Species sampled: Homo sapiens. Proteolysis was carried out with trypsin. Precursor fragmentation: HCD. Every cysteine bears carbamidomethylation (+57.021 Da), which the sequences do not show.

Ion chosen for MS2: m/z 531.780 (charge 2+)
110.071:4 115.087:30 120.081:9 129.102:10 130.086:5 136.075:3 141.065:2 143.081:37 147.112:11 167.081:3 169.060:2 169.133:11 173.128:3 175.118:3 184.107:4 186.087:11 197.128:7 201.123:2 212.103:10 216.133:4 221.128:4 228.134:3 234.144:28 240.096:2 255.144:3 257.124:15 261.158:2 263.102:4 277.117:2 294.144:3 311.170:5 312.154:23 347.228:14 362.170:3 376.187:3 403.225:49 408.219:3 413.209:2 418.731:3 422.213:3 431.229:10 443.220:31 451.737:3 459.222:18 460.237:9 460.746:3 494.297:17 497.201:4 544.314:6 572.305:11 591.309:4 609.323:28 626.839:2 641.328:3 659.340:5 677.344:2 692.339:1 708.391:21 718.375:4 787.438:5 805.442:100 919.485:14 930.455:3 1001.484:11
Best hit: AANPVDFLSK selected as M+1
Match confidence: highly likely, 90%
Modified residues: none
Theoretical neutral mass: 1060.5553 Da
Intensity explained: 80%
Source protein: pre-rRNA 2'-O-ribose RNA methyltransferase FTSJ3 (FTSJ3, Q8IY81)
Protein's organism: Homo sapiens
Precursor neutral mass: 1061.545 Da (M+1 peak)
Stretches of unproven order: none
Marked peaks: 147.112 = y1, 234.144 = y2, 347.228 = y3, 494.297 = y4, 609.323 = y5, 708.391 = y6, 805.442 = y7, 403.225 = y7^2, 919.485 = y8, 143.081 = b2, 257.124 = b3, 129.102 = y1-H2O, 130.086 = y1-NH3, 216.133 = y2-H2O, 591.309 = y5-H2O, 787.438 = y7-H2O, 451.737 = y8-NH3^2, 240.096 = b3-NH3, 115.087 = a2, 169.133 = PV-CO internal, 173.128 = LS-CO internal, 184.107 = NP-CO internal, 186.087 = AN internal, 197.128 = PV internal, 201.123 = LS internal, 212.103 = NP internal, 261.158 = FL internal, 263.102 = DF internal, 311.170 = NPV internal, 312.154 = PVD internal, 362.170 = VDF internal, 376.187 = DFL internal, 459.222 = PVDF internal, 572.305 = PVDFL internal, 659.340 = PVDFLS internal, 120.081 = F immonium